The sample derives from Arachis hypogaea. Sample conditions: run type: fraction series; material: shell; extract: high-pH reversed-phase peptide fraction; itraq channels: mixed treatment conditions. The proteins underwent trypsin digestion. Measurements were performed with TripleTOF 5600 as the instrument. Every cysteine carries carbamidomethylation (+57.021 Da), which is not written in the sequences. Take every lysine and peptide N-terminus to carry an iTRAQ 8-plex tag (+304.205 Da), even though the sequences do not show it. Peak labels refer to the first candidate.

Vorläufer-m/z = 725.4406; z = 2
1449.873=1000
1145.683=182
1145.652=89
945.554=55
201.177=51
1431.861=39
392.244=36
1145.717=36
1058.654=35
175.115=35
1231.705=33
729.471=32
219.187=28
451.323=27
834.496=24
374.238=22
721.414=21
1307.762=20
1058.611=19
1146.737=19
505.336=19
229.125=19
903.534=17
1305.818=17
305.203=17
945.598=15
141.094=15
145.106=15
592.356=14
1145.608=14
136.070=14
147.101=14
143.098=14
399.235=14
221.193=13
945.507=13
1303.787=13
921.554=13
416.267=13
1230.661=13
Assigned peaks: 1449.87: precursor | 945.55: y9 | 392.24: b1 | 729.47: y7 | 834.50: b5 | 721.41: b4 | 505.34: b2 | 903.53: b6-H2O | 399.24: y4-NH3 | 416.27: y4
Possible peptides:
#1 SLSELSIGLAR | very likely
Elemental formula: C56[13C]7H112N17[15N]O20 | Mass error: +11.1 ppm | Bonds covered: 5 of 10 | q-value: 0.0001 | Residues the ladder does not order: S3-E4, S6-I7, G8-R11